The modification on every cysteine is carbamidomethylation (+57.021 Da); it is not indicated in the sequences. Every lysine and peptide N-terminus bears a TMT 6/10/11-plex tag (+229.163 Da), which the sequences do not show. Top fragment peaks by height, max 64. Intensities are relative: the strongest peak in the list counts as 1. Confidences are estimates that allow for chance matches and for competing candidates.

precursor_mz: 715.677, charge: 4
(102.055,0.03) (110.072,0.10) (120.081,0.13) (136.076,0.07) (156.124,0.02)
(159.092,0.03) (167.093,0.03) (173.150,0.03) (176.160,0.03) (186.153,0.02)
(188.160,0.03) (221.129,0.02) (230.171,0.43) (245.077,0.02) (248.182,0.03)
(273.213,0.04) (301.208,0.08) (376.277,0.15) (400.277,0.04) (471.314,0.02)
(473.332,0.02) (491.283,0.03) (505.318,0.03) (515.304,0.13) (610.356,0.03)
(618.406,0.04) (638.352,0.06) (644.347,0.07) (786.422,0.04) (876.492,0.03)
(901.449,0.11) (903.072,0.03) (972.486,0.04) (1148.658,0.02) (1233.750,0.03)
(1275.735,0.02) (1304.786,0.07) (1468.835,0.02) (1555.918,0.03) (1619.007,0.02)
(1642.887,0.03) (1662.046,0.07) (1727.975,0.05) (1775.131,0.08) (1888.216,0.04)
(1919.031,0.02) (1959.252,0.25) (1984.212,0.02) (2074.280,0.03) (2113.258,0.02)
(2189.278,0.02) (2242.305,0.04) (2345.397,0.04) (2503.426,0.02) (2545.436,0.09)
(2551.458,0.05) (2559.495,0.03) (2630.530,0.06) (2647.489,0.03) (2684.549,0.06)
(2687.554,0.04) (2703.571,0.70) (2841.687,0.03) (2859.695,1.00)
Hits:
  AVDEAADALLKAKEELEK (99%)
PTMs: only the fixed ones; Chemical formula: C116[13C]16H223N25[15N]4O39; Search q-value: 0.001; Protein match: MICOS complex subunit MIC60 (IMMT, Q16891); Protein positions: 287-304; Neutral mass: 2858.679 Da; Order not fixed by the main ion series: none
Ion assignments: 2859.695 precursor; 230.171 intact tag; 1959.252 y11; 376.277 y1; 515.304 b3; 901.449 b7; 301.208 b1; 1775.131 y9; 1662.046 y8; 1304.786 y7; 644.347 b4; 1888.216 y10; 400.277 b2; 972.486 b8; 273.213 a1; 2345.397 y15; 2242.305 b15; 786.422 b6; 618.406 y3; 1555.918 b11; 2559.495 y17; 2074.280 y12; 876.492 y5; 102.055 Imm-E; 505.318 y2; 1233.750 y6; 1984.212 b13; 2113.258 b14

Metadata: This sample is of Homo sapiens origin. Conditions of this sample: strain: iPSC line with NKX2-1 GFP and SFTPC tdTomato reporters; material: iPSC-derived alveolar epithelial type 2 cells; genotype: doxycycline-inducible KRAS G12D in AAVS1; extract: whole proteome; tmt mix: doxycycline vs vehicle. Cleavage enzyme: trypsin. Instrument | Q Exactive HF-X. Note that fragments of known charge are reported as if singly charged.